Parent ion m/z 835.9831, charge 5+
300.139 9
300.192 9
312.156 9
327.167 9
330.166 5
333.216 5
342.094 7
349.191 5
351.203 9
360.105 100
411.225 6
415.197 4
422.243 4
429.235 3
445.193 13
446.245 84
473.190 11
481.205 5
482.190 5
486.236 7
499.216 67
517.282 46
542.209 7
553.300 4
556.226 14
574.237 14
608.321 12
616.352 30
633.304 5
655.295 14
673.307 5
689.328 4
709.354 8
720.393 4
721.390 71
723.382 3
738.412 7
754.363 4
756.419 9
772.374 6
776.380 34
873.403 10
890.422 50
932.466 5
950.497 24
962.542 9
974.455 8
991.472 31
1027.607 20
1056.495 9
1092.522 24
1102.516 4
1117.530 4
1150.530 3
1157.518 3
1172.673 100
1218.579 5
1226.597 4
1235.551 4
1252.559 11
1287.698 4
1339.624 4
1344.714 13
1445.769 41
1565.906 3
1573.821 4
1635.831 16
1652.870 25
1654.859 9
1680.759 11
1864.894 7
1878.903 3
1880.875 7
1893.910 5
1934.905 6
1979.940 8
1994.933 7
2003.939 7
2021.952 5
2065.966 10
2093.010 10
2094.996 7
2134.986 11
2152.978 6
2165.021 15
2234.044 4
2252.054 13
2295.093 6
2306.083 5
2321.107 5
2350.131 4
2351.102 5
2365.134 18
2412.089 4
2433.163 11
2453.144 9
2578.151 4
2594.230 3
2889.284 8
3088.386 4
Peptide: DEDITVVMGVNQDKYDAANHHVISNASC(+57.02)TTNC(+57.02)VAPMAK (0.90)
Elemental formula: C172H275N51O62S4 | Mass error: -0.6 ppm | Matched intensity: 42% | Backbone bonds with an ion: 14 of 37 | Protein: Glyceraldehyde-3-phosphate dehydrogenase 2 (gap2, A0ABY3Z951) | Position in protein: 126-163 | Protein's organism: Streptomyces rimosus | Observed mass: 4174.879 Da
Peak assignments:
int(APM)	300.139
int(TVV)	300.192
int(DIT-H2O)	312.156
int(DIT)	330.166
b3-H2O+	342.094
y3+	349.191
b3+	360.105
int(DITV)	429.235
a4+	445.193
y4+	446.245
b4+	473.190
int(NQDK)	486.236
y5+	517.282
b5-H2O+	556.226
b5+	574.237
y6+	616.352
b6-H2O+	655.295
b6+	673.307
b7-H2O+	754.363
b7+	772.374
y7+	776.380
y8-NH3+	873.403
y8+	890.422
y9-NH3+	974.455
y9+	991.472
y10+	1092.522
y11+	1252.559
y37-H2O++	2021.952

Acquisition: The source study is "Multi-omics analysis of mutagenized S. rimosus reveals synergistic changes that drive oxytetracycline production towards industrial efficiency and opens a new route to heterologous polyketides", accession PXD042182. Source organism: Streptomyces rimosus subsp. rimosus. The proteins underwent trypsin digestion. Run on Q Exactive HF. Processing: isotope clusters collapsed and converted to charge 1; other peaks left as measured.